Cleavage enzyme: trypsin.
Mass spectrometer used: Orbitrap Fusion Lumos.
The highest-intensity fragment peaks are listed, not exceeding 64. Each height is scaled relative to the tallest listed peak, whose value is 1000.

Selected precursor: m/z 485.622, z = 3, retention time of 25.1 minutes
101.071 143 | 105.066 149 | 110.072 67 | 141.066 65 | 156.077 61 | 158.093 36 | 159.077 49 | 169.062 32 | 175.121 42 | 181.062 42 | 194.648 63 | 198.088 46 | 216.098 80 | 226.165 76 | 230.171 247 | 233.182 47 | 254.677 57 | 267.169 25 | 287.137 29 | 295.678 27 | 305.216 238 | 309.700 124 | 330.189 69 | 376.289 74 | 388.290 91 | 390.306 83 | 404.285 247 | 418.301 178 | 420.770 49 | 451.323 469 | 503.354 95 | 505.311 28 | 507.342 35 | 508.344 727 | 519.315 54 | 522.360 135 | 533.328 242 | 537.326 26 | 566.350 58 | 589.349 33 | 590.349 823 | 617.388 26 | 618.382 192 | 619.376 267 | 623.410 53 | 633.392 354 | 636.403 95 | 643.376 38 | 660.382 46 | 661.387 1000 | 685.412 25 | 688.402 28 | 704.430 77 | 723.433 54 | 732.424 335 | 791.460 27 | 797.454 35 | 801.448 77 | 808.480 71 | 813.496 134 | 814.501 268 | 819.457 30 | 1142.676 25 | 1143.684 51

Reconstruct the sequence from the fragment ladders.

Precursor (3+) at m/z 485.622: neutral mass 1453.844 Da.

The y ladder begins at 19.018 (water plus a proton) and is read from the C-terminus:
y1 451.323: +432.305 = K(+304.21)
y2 508.344: +57.021 = G
y3 636.403: +128.059 = Q
y4 723.433: +87.030 = S
Mass difference, last y ion to MH+: 731.42 = a gap, left open

b ions read from the N-terminal end; the starting point is a proton (1.007):
b1 418.301: +417.294 = L/I with the terminal +304.21
b2 533.328: +115.027 = D
b3 590.349: +57.021 = G
b4 661.387: +71.038 = A
b5 732.424: +71.037 = A
b6 819.457: +87.033 = S
What remains between the final b ion and the whole peptide (MH+, less water)? 617.38 = a gap, left open

Peptide match [+304.2071]-IDGAASQGK[+304.2071]; calc. mass 1453.839 Da. Caveat: nothing in these steps tells L from I.

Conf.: firm, 99%
Assigned peaks: b4 661.387, b3 590.349, y2 508.344, y1 451.323, a4 633.392, b5 732.424, y3-NH3 619.376, b2 533.328, cleaved tag 305.216, b1 418.301, imm(Q) 101.071, y3 636.403, a1 390.306, internal-SQ 216.098, a5 704.430, b6-H2O 801.448, y1++ 226.165, internal-AS-H2O 141.066, y2++ 254.677, y4 723.433, internal-AS 159.077, internal-SQ-H2O 198.088, b4-H2O 643.376, b6 819.457, internal-ASQ 287.137, a6 791.460